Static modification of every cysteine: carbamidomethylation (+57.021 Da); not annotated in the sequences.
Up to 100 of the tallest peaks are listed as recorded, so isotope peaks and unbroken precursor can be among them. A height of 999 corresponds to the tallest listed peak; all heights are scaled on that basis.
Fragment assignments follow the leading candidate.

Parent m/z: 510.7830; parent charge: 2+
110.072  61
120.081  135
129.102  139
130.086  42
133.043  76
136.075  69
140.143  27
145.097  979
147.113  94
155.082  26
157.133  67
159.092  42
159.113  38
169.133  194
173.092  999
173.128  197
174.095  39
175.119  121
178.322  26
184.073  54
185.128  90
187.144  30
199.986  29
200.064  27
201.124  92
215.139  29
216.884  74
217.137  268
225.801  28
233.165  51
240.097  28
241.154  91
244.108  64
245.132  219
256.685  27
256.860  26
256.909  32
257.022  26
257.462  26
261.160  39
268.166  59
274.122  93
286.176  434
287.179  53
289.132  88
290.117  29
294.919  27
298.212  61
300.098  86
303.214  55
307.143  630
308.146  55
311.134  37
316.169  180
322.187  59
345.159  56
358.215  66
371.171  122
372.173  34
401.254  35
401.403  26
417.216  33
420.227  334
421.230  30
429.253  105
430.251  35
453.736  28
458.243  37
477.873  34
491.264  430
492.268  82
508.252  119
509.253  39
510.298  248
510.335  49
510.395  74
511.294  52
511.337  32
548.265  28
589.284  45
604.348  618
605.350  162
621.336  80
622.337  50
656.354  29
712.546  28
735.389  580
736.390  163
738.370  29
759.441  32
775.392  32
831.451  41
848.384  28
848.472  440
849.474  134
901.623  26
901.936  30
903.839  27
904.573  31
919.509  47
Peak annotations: y1 at 147.113, y2 at 307.143, y3 at 420.227, y4 at 491.264, y5 at 604.348, y6 at 735.389, y7 at 848.472, y8 at 919.509, b2 at 173.092, b3 at 286.176, b4 at 417.216, y1-H2O at 129.102, y1-NH3 at 130.086, y2-H2O at 289.132, y2-NH3 at 290.117, y7-NH3 at 831.451, b2-H2O at 155.082, b3-H2O at 268.166, a2 at 145.097, internal-AL-CO at 157.133, internal-AL at 185.128, internal-LM-CO at 217.137, internal-LM at 245.132, internal-LC at 274.122, internal-LAL at 298.212, internal-ALM at 316.169, internal-ALC at 345.159, internal-LML at 358.215, internal-ALML at 429.253, internal-LALC at 458.243, immonium C(cam) at 133.043, b2 13C at 174.095, b3 13C at 287.179, y2 13C at 308.146, y3 13C at 421.230, y4 13C at 492.268, y5 13C at 605.350, y6 13C at 736.390, y7 13C at 849.474
ID: TALMLALCK (prob. 99%)
Mods: only the fixed ones; Theoretical neutral mass: 1019.5508 Da; Share of listed intensity explained: 71%; Bonds covered: 8 of 8; Species: Phaffia rhodozyma; Neutral mass: 1019.551 Da

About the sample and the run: The sample derives from Phaffia rhodozyma. Recorded for this sample: strain: CBS 6938; material: cells; time: 12 h culture; extract: K-ε-GG ubiquitin remnant peptide enrichment. Proteins were digested with trypsin. The instrument was Q Exactive HF-X, and the fragmentation method was HCD.